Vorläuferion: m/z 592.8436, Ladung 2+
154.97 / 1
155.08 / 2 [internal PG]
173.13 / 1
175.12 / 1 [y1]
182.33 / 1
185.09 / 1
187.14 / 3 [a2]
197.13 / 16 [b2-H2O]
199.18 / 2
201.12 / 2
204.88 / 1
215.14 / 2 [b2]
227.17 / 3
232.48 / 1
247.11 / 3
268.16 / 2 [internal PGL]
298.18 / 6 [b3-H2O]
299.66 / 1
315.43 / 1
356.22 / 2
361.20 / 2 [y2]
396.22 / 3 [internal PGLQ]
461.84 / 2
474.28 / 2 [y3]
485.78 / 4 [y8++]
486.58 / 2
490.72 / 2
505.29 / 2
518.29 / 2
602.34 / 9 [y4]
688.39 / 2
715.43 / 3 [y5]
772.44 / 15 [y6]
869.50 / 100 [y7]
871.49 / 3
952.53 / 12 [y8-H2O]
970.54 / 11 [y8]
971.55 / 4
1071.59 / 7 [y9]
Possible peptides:
1) ITTPGLQIWR (99%)
Modified residues: none | Chemical formula: C55H89N15O14 | Precursor mass error: +1.1 ppm | Explained intensity: 84% | Protein: Villin-1 (VIL1, P09327) | Residues: 14-23 | Taxon: Homo sapiens | Neutral mass: 1183.673 Da | Specificity: one end was not made by the enzyme | Stretches of unproven order: none

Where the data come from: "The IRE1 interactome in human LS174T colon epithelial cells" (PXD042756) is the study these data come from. The sample material stems from Homo sapiens. Sample conditions: strain: LS174T; material: colon epithelial cell line. Peptides were produced with trypsin as the protease. Run on Q Exactive. Charge deconvolution was applied to those fragments whose charge was readable.